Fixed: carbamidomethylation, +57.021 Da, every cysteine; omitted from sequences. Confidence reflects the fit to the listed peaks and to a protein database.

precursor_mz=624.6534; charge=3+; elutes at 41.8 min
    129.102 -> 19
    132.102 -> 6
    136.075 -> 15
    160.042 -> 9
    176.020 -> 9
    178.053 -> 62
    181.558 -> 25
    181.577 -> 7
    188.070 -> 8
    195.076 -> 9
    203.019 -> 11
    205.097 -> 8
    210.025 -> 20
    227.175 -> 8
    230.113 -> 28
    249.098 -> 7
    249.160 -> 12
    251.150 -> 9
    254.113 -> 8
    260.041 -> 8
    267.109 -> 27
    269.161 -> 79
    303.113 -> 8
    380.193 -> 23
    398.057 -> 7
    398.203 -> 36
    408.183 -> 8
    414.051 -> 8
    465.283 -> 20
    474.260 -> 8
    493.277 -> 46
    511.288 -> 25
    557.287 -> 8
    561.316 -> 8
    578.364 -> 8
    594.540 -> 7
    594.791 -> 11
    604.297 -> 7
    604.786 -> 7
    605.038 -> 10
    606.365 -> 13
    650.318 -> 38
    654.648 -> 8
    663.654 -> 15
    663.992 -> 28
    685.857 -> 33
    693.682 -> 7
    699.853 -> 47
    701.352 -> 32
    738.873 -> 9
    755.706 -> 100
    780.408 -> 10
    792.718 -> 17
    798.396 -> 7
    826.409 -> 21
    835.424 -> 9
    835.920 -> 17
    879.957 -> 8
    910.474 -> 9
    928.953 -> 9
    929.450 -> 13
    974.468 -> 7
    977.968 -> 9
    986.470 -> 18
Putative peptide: KRVRLDDDDEGVPSSAL
How sure: 0.90
Theoretical neutral mass: 1870.9385 Da
Mass error: -0.1 ppm
Matched intensity: 11%
Neutral mass: 1870.938 Da
Order not shown by the fragments: K1-D9, E10-G11, P13-A16
Peaks accounted for:
699.853 b12++
650.318 b11++
826.409 b15-H2O++
474.260 y5+
557.287 b9++
132.102 y1+

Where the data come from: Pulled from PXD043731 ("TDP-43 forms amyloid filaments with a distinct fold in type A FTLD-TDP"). In terms of species, the sample is from Homo sapiens. Peptides were produced with chymotrypsin as the protease. The fragmentation method was HCD, and the measurements were made on Orbitrap Eclipse.